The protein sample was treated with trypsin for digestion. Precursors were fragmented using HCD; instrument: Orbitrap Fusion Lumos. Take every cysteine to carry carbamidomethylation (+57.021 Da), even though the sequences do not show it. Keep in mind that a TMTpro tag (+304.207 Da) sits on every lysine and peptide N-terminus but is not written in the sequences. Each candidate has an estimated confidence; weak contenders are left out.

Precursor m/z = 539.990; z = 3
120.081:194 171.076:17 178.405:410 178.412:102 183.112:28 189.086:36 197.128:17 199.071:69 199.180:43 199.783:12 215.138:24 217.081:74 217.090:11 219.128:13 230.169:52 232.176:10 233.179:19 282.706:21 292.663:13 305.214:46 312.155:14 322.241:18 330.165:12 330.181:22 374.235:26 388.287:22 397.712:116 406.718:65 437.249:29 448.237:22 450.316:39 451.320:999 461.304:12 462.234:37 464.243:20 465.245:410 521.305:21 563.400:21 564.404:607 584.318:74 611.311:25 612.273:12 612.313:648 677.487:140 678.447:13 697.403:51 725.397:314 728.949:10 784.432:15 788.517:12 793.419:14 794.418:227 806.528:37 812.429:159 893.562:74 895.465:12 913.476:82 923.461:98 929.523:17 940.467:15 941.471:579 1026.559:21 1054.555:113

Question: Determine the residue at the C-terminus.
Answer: Lysine [K].

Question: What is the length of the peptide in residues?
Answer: Peptide length = 8 residues.

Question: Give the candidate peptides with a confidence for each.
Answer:
1. CFLSELIK: 0.99

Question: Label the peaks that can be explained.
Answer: 451.320 (y_1) | 564.404 (y_2) | 282.706 (y_2(2+)) | 677.487 (y_3) | 806.528 (y_4) | 893.562 (y_5) | 465.245 (b_1) | 612.313 (b_2) | 725.397 (b_3) | 812.429 (b_4) | 941.471 (b_5) | 1054.555 (b_6) | 788.517 (y_4-18) | 794.418 (b_4-18) | 923.461 (b_5-18) | 437.249 (a_1) | 584.318 (a_2) | 697.403 (a_3) | 784.432 (a_4) | 913.476 (a_5) | 1026.559 (a_6) | 189.086 (internal SE-28) | 199.071 (internal SE-18) | 217.081 (internal SE) | 312.155 (internal LSE-18) | 330.165 (internal LSE) | 120.081 (F immonium) | 305.214 (intact tag)

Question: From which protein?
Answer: Putative protein N-methyltransferase FAM86B1 (FAM86B1, Q8N7N1), residues 72 to 79 (other genes whose proteins hold it: 2).

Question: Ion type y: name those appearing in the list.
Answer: y1, y2, y3, y4 and y5.

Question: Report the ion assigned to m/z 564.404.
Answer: Assignment for m/z 564.404: y_2, i.e. the last 2 residues (IK), charge 1+.